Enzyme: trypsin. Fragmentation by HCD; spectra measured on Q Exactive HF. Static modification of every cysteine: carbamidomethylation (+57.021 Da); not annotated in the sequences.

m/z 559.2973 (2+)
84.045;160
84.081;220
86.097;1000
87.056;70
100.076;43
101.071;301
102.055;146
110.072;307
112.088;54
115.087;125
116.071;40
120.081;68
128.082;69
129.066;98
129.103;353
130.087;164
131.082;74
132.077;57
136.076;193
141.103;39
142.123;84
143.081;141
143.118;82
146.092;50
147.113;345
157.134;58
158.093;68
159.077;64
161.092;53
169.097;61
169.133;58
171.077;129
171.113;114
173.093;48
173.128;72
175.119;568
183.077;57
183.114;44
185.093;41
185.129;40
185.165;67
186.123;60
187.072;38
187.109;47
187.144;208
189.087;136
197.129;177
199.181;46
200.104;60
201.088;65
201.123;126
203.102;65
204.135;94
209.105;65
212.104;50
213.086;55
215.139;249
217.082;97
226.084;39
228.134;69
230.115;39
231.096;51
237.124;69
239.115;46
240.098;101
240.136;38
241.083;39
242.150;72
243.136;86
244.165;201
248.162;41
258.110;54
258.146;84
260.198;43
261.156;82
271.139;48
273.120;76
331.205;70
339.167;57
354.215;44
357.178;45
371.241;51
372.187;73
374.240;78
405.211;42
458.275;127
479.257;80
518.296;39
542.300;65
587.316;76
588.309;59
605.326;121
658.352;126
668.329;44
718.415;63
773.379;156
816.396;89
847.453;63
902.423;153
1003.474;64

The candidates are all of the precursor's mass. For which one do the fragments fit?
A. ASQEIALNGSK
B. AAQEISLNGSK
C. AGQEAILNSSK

Selected: B, AAQEISLNGSK. b and y ions with a match: 4 for A, 8 for B and 2 for C.

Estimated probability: 98%
Peaks accounted for:
| m/z | ion |
|---|---|
| 84.045 | imm. E-H2O |
| 84.081 | imm. K-NH3 |
| 86.097 | imm. L/I |
| 87.056 | imm. N |
| 101.071 | imm. Q |
| 102.055 | imm. E |
| 115.087 | a2 |
| 129.103 | y1-H2O |
| 130.087 | y1-NH3 |
| 143.081 | b2 |
| 147.113 | y1 |
| 271.139 | b3 |
| 372.187 | SLNG internal |
| 405.211 | y4 |
| 479.257 | y9-H2O^2 |
| 518.296 | y5 |
| 587.316 | y6-H2O |
| 605.326 | y6 |
| 718.415 | y7 |
| 847.453 | y8 |